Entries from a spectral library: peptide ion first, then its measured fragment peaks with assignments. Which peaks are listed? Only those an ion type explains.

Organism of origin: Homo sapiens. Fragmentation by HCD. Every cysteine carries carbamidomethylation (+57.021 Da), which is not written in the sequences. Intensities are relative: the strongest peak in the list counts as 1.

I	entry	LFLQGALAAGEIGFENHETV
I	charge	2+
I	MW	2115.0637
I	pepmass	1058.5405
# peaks
120.081 = 0.315 <imm. F>
186.087 = 0.134 <QG internal>
233.165 = 0.913 <a2>
242.150 = 0.463 <LQ internal>
257.125 = 0.210 <QGA internal>
261.160 = 1.000 <b2>
267.109 = 0.223 <HE internal>
299.172 = 0.214 <LQG internal>
313.187 = 0.189 <GALA internal>
370.208 = 0.247 <LQGA internal>
374.244 = 0.263 <b3>
381.152 = 0.195 <ENH internal>
389.219 = 0.282 <FLQ internal>
485.236 = 0.310 <y4>
502.303 = 0.251 <b4>
599.279 = 0.281 <y5>
602.370 = 0.132 <a6>
630.360 = 0.245 <b6>
728.319 = 0.182 <y6>
932.413 = 0.472 <y8>
1045.493 = 0.237 <y9>
1231.564 = 0.401 <y11>
1302.595 = 0.306 <y12>
1373.631 = 0.384 <y13>
1486.710 = 0.197 <y14>
1614.777 = 0.240 <y16>
END
Confidence: 99%

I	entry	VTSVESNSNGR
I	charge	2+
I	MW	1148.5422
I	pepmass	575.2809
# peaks
159.114 = 0.324 <SV-CO internal>
161.093 = 0.045 <TS-CO internal>
171.077 = 0.120 <TS-H2O internal>
173.130 = 0.258 <a2>
175.120 = 0.158 <y1>
183.114 = 0.181 <b2-H2O>
187.109 = 0.106 <SV internal>
189.088 = 0.068 <TS internal>
201.124 = 0.289 <b2>
229.120 = 0.086 <VE internal>
232.142 = 0.124 <y2>
270.147 = 0.304 <b3-H2O>
346.185 = 0.039 <y3>
433.220 = 0.148 <y4>
547.260 = 0.172 <y5>
617.269 = 0.071 <y6-NH3>
634.294 = 0.707 <y6>
745.329 = 0.161 <y7-H2O>
763.337 = 1.000 <y7>
862.405 = 0.267 <y8>
949.439 = 0.604 <y9>
1050.488 = 0.076 <y10>
END
Confidence: 99%

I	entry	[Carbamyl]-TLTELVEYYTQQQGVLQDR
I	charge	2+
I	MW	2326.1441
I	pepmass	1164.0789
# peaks
175.119 = 0.419 <y1>
240.135 = 0.166 <b2-H2O>
243.135 = 0.155 <EL internal>
290.147 = 0.138 <y2>
341.182 = 0.623 <b3-H2O>
342.203 = 0.148 <ELV internal>
359.194 = 0.192 <b3>
418.206 = 0.269 <y3>
470.224 = 1.000 <b4-H2O>
488.234 = 0.798 <b4>
505.268 = 0.121 <LVEY internal>
531.287 = 0.381 <y4>
601.319 = 0.745 <b5>
687.384 = 0.294 <y6>
700.385 = 0.464 <b6>
798.412 = 0.105 <y7-NH3>
815.442 = 0.185 <y7>
829.439 = 0.197 <b7>
943.506 = 0.209 <y8>
1071.569 = 0.179 <y9>
1172.596 = 0.511 <y10>
1335.660 = 0.593 <y11>
1498.728 = 0.738 <y12>
1627.767 = 0.967 <y13>
1726.845 = 0.470 <y14>
1839.957 = 0.160 <y15>
END
Confidence: 99%

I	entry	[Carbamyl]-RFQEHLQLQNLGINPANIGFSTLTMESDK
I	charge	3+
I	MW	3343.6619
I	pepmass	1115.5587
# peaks
228.134 = 0.277 <NL internal>
283.140 = 0.351 <NPA internal>
349.172 = 0.228 <y3>
371.175 = 0.234 <b5^2+>
396.224 = 0.237 <INPA internal>
491.747 = 0.614 <b7^2+>
548.287 = 0.357 <b8^2+>
604.287 = 0.240 <b4>
609.257 = 0.256 <y5>
612.316 = 0.440 <b9^2+>
660.825 = 0.260 <b10-NH3^2+>
669.340 = 1.000 <b10^2+>
710.303 = 0.383 <y6>
725.884 = 0.564 <b11^2+>
741.342 = 0.311 <b5>
745.878 = 0.402 <b12-NH3^2+>
754.392 = 0.981 <b12^2+>
854.425 = 0.517 <b6>
867.956 = 0.573 <b14^2+>
982.491 = 0.374 <b7>
1011.464 = 0.371 <y9>
1095.575 = 0.332 <b8>
1215.555 = 0.930 <y11>
1442.678 = 0.297 <y13>
1610.771 = 0.607 <y15>
1724.816 = 0.343 <y16>
1734.915 = 0.256 <b14>
END
Confidence: 99%

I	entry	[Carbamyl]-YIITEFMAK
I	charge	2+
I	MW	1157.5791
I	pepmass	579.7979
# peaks
129.102 = 0.066 <y1-H2O>
130.086 = 0.044 <y1-NH3>
136.076 = 0.624 <imm. Y>
147.113 = 0.113 <y1>
179.082 = 1.000 <a1>
197.128 = 0.040 <IT-H2O internal>
207.077 = 0.759 <b1>
215.139 = 0.054 <IT internal>
218.150 = 0.218 <y2>
231.098 = 0.224 <TE internal>
249.123 = 0.044 <EF-CO internal>
251.121 = 0.058 <FM-CO internal>
277.119 = 0.077 <EF internal>
279.116 = 0.062 <FM internal>
320.160 = 0.243 <b2>
326.171 = 0.140 <ITE-H2O internal>
344.182 = 0.108 <ITE internal>
349.190 = 0.221 <y3>
378.166 = 0.337 <TEF internal>
491.251 = 0.138 <ITEF internal>
496.259 = 0.276 <y4>
509.208 = 0.070 <TEFM internal>
607.293 = 0.038 <y5-H2O>
625.302 = 0.153 <y5>
726.350 = 0.515 <y6>
821.430 = 0.044 <y7-H2O>
839.434 = 0.474 <y7>
952.515 = 0.093 <y8>
END
Confidence: 99%